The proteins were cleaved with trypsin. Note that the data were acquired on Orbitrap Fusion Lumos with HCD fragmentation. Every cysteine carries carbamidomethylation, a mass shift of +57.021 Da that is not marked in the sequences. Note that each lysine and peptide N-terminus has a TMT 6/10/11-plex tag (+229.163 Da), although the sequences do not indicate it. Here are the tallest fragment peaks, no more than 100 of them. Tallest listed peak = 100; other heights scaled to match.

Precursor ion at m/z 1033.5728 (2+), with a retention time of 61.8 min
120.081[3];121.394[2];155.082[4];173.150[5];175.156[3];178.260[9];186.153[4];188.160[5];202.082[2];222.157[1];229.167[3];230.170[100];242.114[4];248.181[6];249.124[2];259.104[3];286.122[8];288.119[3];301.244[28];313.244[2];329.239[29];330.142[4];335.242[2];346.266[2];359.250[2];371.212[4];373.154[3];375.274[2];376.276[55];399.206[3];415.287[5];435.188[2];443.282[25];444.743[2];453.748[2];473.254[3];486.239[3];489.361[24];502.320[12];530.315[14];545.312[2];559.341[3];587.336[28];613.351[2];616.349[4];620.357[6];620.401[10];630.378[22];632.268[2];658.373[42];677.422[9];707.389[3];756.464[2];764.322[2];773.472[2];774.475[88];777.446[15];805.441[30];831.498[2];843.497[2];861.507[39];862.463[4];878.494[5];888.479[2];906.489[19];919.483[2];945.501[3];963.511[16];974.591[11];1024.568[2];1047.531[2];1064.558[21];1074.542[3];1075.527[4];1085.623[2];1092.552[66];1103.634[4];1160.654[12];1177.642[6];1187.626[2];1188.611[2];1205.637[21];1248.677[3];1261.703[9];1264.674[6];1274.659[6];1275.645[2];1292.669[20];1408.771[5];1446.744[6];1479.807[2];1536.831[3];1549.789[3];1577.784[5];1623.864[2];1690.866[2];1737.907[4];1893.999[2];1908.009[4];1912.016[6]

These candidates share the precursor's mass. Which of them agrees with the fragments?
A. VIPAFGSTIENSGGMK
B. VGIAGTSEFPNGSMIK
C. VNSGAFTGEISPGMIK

Choice C (VNSGAFTGEISPGMIK).

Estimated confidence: 99%
Fragment annotation: 120.081 -> imm F, 155.082 -> int PG, 202.082 -> int NS, 230.170 -> tag ion, 242.114 -> int SPG, 249.124 -> int FT, 259.104 -> int NSG, 286.122 -> int PGM, 288.119 -> int TGE, 301.244 -> a1, 329.239 -> b1, 330.142 -> int NSGA, 359.250 -> y1-NH3, 373.154 -> int SPGM, 376.276 -> y1, 399.206 -> int PGMI, 415.287 -> a2, 435.188 -> int FTGE, 443.282 -> b2, 489.361 -> y2, 502.320 -> a3, 530.315 -> b3, 559.341 -> a4, 587.336 -> b4, 620.401 -> y3, 630.378 -> a5, 658.373 -> b5, 677.422 -> y4, 774.475 -> y5, 777.446 -> a6, 805.441 -> b6, 843.497 -> y6-H2O, 861.507 -> y6, 878.494 -> a7, 888.479 -> b7-H2O, 906.489 -> b7, 945.501 -> b8-H2O, 963.511 -> b8, 974.591 -> y7, 1024.568 -> parent-H2O++, 1064.558 -> a9, 1074.542 -> b9-H2O, 1075.527 -> b9-NH3, 1085.623 -> y8-H2O, 1092.552 -> b9, 1103.634 -> y8, 1160.654 -> y9, 1177.642 -> a10, 1187.626 -> b10-H2O, 1188.611 -> b10-NH3, 1205.637 -> b10, 1261.703 -> y10, 1264.674 -> a11, 1274.659 -> b11-H2O, 1275.645 -> b11-NH3, 1292.669 -> b11, 1408.771 -> y11, 1446.744 -> b13, 1479.807 -> y12, 1536.831 -> y13, 1549.789 -> a14, 1577.784 -> b14, 1623.864 -> y14, 1690.866 -> b15, 1737.907 -> y15